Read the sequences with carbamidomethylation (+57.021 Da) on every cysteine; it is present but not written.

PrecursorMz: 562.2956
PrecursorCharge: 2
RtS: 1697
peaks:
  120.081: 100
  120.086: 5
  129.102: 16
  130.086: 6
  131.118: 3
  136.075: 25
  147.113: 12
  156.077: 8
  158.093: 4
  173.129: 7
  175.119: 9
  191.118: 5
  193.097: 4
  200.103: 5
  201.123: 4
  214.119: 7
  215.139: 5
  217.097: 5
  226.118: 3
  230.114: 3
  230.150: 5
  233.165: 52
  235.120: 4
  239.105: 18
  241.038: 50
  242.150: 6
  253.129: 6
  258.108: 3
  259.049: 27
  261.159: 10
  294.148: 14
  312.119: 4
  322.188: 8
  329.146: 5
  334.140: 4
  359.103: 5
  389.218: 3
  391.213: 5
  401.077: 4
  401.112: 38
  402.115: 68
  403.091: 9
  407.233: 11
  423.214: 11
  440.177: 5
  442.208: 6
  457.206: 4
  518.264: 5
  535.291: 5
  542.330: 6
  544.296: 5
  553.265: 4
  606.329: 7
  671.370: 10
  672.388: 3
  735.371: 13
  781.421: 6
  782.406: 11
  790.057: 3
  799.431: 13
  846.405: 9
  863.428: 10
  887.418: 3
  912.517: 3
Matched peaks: {"y1 +K": 147.113, "y2 +M[Oxidation]": 294.148, "y3 +I": 407.233, "y4 +Q": 535.291, "y5 +A": 606.329, "y6 +E": 735.371, "y7 +Q": 863.428, "b2 +FL": 261.159, "b3 +Q": 389.218, "b4 +E": 518.264, "y1-H2O": 129.102, "y1-NH3": 130.086, "y2-CH4SO": 230.150, "y5-CH4SO": 542.330, "y6-CH4SO": 671.370, "y7-CH4SO": 799.431, "y7-NH3": 846.405, "y7-H2O(2+)": 423.214, "y8-CH4SO": 912.517, "a2": 233.165, "internal-QEA": 329.146, "internal-QEAQ": 457.206, "F immonium": 120.081}
Interpretation: FLQEAQIM[Oxidation]K
Estimated probability: 99%
Alternatives: nothing close
Modifications: oxidation on M8
Precursor error: +2.1 ppm
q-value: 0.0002

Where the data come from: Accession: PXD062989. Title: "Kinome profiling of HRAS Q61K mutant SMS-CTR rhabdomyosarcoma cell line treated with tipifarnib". The biological material was derived from Homo sapiens. Sample conditions: strain: SMS-CTR; material: rhabdomyosarcoma cell line; genotype: HRAS Q61K mutant; extract: multiplexed kinase inhibitor bead enrichment. Cleaved with trypsin. These are HCD spectra acquired on Q Exactive HF.